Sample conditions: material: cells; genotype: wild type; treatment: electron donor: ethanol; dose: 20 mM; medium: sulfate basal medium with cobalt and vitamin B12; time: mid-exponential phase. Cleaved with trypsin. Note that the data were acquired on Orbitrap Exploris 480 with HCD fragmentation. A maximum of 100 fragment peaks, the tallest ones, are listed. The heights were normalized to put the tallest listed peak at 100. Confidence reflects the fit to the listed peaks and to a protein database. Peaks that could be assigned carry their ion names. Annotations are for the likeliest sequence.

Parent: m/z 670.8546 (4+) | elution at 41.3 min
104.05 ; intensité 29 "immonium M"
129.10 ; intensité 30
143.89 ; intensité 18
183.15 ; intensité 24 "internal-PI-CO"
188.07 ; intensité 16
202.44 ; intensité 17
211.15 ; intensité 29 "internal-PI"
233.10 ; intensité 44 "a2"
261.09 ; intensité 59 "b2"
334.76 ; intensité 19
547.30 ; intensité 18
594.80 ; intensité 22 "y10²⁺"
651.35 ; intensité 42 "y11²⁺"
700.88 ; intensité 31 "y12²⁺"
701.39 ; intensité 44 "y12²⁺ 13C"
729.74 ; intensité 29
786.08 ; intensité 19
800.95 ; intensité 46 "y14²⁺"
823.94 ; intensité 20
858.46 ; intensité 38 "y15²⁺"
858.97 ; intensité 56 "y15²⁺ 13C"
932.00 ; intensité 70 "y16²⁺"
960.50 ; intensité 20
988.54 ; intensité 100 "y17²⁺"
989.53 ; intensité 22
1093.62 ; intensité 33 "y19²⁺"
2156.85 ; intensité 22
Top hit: MEFSPILFDTVVIVSKNEDNARR (90%)
Chemical formula: C118H190N32O37S | Calculated monoisotopic mass: 2679.3690 Da | Intensity explained: 73% | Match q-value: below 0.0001 | Protein: Response regulator (C3Y92_13530, A0A4P6HS63)